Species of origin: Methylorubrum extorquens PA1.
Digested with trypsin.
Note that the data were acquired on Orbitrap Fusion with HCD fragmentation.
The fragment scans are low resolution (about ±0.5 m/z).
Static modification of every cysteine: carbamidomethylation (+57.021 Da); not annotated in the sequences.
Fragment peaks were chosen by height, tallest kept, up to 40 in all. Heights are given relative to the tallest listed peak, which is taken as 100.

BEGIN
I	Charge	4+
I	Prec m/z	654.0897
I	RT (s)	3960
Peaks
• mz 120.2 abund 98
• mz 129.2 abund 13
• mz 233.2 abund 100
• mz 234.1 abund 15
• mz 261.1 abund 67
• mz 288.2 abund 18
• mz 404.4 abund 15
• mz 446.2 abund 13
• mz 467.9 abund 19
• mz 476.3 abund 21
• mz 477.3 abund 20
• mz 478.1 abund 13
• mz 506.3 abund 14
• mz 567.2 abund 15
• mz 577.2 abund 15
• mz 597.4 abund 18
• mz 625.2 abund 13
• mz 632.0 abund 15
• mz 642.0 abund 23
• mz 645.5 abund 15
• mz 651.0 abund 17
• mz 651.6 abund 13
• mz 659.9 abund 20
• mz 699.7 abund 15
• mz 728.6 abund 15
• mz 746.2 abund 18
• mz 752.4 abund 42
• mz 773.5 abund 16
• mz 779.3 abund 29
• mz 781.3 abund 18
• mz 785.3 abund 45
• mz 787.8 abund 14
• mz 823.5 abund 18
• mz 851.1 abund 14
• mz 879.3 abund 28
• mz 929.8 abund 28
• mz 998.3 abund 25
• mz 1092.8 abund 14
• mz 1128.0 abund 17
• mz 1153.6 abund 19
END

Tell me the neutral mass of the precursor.
Evaluating 4 × (m/z − 1.00728) gives 2612.330 Da.

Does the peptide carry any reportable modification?
No, none to report.

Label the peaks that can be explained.
* 120.2 = imm. F
* 129.2 = y1-H2O
* 233.2 = a2
* 261.1 = b2
* 404.4 = y3
* 476.3 = y8(2+)
* 567.2 = y4
* 642.0 = y11-H2O(2+)
* 651.0 = y11(2+)
* 699.7 = y18(3+)
* 752.4 = y20(3+)
* 781.3 = y13(2+)
* 785.3 = y21(3+)
* 823.5 = y7
* 879.3 = y15(2+)
* 929.8 = y16(2+)
* 998.3 = y17(2+)
* 1128.0 = y20(2+)
* 1153.6 = y10

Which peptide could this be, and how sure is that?
LFVASTHTPVLFFSDQGQAYKEK (99%)

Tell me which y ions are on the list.
y3, y4, y7, y8, y10, y11, y13, y15, y16, y17, y18, y20 and y21.